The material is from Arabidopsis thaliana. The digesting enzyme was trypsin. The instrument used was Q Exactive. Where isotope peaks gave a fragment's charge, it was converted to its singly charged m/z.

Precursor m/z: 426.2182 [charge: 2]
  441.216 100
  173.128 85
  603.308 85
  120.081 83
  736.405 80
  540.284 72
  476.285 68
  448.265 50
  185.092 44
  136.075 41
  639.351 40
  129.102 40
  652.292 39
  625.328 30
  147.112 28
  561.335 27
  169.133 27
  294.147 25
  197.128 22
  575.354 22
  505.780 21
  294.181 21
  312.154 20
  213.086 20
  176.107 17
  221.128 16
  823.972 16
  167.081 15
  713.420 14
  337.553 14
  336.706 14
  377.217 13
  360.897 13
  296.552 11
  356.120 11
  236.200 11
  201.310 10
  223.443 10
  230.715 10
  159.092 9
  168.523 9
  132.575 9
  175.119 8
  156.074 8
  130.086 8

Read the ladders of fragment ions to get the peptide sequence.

The 2+ precursor at m/z 426.2182 corresponds to a neutral mass of 850.422 Da.

Series: y; read from: C-terminus; start: water plus a proton (19.018):
y1 147.112: +128.094 = K
y2 294.147: +147.035 = M(+15.99)
y3 441.216: +147.069 = F
y4 540.284: +99.068 = V
y5 639.351: +99.067 = V
y6 736.405: +97.054 = P
Remaining mass between the last y ion and MH+: 115.02 = D

The b ions, taken from the N-terminus, build up from a proton (1.007):
b2 213.086: +212.079 = tentatively D + P, order unknown
b3 312.154: +99.068 = V

Answer: the peptide is DPVVFM[Oxidation]K, with calculated mass 850.426 Da.

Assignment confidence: 99%
Peak annotations:
m/z 120.081: immonium F
m/z 129.102: y1-H2O
m/z 130.086: y1-NH3
m/z 147.112: y1
m/z 185.092: a2
m/z 213.086: b2
m/z 294.147: y2
m/z 312.154: b3
m/z 377.217: y3-CH4SO
m/z 441.216: y3
m/z 476.285: y4-CH4SO
m/z 540.284: y4
m/z 575.354: y5-CH4SO
m/z 639.351: y5
m/z 736.405: y6